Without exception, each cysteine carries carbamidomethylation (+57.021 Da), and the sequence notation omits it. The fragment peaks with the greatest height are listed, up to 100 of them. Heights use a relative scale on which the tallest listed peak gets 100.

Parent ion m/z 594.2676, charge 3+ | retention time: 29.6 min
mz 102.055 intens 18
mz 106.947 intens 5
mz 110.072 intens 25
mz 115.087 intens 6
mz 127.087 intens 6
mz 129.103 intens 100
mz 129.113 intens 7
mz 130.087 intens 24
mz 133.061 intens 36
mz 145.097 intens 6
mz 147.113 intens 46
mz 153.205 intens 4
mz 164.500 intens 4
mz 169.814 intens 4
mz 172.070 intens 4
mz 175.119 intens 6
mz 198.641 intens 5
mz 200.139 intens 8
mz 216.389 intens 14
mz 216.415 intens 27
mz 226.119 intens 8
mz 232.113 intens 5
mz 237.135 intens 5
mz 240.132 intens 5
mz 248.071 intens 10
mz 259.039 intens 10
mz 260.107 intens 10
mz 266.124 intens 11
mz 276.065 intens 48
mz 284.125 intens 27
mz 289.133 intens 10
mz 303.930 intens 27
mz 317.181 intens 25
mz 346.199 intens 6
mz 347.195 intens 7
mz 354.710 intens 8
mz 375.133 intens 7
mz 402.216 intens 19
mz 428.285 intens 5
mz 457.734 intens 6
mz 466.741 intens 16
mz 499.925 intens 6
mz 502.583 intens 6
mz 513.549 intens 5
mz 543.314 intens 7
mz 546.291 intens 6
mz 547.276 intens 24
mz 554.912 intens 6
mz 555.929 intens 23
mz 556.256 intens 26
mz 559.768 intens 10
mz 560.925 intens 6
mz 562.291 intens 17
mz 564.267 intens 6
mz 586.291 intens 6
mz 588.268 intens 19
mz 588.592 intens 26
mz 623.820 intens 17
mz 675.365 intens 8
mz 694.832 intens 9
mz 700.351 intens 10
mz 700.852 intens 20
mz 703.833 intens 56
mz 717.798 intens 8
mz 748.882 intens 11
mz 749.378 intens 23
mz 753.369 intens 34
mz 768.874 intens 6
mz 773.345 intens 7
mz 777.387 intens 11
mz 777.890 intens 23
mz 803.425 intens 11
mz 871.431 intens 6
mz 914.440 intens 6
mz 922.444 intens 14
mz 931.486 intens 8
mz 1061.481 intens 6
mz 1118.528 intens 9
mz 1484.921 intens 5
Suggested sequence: DCVCKGEEGAKAEAEK
ID confidence: 0.99
Mass error: +2.4 ppm | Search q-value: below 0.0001 | From protein: Metallothionein-3 (Mt3, P28184) | Location: 48-63 | Taxon: Mus musculus | Neutral mass: 1779.781 Da | Order not shown by the fragments: D1-C2, G6-E7, G9-A10, A12-E13, A14-E15
Assigned peaks: 129.10 -> y1-H2O, 703.83 -> y13^2, 276.07 -> b2, 147.11 -> y1, 753.37 -> y14^2, 588.59 -> precursor-NH3^3, 130.09 -> y1-NH3, 547.28 -> y5, 402.22 -> y8^2, 588.27 -> precursor-H2O^3, 102.06 -> imm. E, 623.82 -> y12^2, 466.74 -> y9^2, 803.43 -> y8, 248.07 -> a2, 559.77 -> y11^2, 1118.53 -> y11, 694.83 -> y13-H2O^2, 675.37 -> y6, 717.80 -> b13^2, 375.13 -> b3, 347.20 -> y3, 457.73 -> y9-H2O^2, 502.58 -> y14^3

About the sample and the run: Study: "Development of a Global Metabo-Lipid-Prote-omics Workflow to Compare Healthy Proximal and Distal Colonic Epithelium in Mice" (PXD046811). Sample organism: Mus musculus. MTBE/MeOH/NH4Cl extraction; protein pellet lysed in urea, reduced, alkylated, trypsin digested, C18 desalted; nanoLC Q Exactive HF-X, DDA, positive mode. Enzyme used for proteolysis: trypsin. MS/MS on Q Exactive HF-X, fragmentation by HCD.